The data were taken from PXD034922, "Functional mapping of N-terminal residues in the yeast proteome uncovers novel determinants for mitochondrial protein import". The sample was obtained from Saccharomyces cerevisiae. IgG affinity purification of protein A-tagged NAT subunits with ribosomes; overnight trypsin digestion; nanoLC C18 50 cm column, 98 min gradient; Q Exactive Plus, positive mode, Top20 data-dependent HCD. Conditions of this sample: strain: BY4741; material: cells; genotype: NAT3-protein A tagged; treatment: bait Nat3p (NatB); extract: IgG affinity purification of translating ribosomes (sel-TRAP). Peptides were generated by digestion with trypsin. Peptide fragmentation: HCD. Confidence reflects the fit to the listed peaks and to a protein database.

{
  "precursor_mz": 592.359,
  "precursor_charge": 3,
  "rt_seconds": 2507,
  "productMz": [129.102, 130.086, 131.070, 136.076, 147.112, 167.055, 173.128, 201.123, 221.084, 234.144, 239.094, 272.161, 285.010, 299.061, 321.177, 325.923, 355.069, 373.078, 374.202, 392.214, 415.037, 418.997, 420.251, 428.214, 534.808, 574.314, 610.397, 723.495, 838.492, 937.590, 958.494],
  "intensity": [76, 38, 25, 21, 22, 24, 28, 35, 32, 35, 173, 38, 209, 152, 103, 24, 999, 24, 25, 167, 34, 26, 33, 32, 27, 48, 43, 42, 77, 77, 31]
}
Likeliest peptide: LRLNLIVDPNQRPVK
Estimated confidence: very likely, 90%
Close rivals: nothing close
Mods: none
Calculated monoisotopic mass: 1774.0577 Da
Explained intensity: 14%
Measured neutral mass: 1774.055 Da
Annotation: 129.102 = y1-H2O | 130.086 = y1-NH3 | 147.112 = y1 | 610.397 = b5 | 723.495 = b6 | 838.492 = y7 | 937.590 = b8